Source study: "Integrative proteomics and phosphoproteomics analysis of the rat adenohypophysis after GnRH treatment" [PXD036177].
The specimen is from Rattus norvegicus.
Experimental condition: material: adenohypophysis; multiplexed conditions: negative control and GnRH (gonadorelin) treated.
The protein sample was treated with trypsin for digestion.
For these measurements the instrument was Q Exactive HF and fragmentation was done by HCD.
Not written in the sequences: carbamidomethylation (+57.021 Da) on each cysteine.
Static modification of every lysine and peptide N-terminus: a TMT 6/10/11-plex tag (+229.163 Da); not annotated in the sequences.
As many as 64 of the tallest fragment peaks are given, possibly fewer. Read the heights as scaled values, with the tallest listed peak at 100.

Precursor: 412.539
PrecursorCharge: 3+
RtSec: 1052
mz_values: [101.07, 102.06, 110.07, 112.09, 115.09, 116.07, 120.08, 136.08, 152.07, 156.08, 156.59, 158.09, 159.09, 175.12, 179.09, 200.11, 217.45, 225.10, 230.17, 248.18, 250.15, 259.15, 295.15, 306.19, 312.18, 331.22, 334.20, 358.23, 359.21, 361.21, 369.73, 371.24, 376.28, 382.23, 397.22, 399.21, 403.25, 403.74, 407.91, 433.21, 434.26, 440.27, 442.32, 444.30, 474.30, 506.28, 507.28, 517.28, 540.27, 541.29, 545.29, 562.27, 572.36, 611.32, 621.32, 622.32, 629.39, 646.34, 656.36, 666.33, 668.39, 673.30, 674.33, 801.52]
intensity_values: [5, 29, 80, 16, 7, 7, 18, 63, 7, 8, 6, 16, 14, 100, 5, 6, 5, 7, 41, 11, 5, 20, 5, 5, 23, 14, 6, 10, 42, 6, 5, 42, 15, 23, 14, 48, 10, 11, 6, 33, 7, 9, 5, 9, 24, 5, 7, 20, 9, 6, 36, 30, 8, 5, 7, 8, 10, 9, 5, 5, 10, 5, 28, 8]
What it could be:
* EWEYSHR | 99%
Chemical formula: C53[13C]4H79N14[15N]O16
Backbone bonds with an ion: 6 of 6
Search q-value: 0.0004
Marked peaks: 175.12 [y(1)+ +R]; 312.18 [y(2)+ +H]; 156.59 [y(2)++]; 399.21 [y(3)+ +S]; 200.11 [y(3)++]; 562.27 [y(4)+ +Y]; 359.21 [b(1)+ +E]; 545.29 [b(2)+ +W]; 674.33 [b(3)+ +E]; 158.09 [y(1)-NH3+]; 295.15 [y(2)-NH3+]; 673.30 [y(5)-H2O+]; 331.22 [a(1)+]; 646.34 [a(3)+]; 225.10 [int SH]; 102.06 [imm(E)]; 110.07 [imm(H)]; 112.09 [imm(R-NH3)]; 136.08 [imm(Y)]; 159.09 [imm(W)]; 230.17 [intact tag]